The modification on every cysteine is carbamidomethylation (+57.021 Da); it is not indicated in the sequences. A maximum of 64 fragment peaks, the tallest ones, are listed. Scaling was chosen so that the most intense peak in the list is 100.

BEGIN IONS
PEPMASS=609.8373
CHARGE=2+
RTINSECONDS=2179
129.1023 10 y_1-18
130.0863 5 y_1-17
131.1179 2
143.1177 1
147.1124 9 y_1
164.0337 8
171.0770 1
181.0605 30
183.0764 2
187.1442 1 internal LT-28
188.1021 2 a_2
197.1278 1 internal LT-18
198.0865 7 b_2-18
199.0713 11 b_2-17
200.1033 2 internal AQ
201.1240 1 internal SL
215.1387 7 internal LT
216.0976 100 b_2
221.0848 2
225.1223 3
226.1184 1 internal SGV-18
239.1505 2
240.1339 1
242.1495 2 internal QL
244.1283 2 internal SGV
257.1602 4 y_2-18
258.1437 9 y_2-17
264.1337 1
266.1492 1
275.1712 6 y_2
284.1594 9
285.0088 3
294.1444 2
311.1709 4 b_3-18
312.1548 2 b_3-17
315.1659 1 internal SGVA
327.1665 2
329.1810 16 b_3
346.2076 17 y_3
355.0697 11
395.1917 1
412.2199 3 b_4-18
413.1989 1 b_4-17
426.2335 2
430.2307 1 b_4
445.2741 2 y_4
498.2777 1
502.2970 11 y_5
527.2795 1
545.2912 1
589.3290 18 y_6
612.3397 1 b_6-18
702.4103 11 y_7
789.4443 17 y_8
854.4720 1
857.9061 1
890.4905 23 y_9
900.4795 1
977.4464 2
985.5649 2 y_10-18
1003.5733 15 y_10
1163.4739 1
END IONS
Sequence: SQLTSLSGVAQK
Est. probability: 99%
Modified residues: none | Formula: C51H91N15O19 | Calculated mass: 1217.6616 Da | Share of listed intensity explained: 78% | Bond coverage: 10 of 11 | Protein: F-box only protein 25 (FBXO25, Q8TCJ0) | Protein positions: 135-146 | Precursor neutral mass: 1217.660 Da

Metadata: The biological source of the sample is Homo sapiens. The sample was digested using trypsin. These are HCD spectra.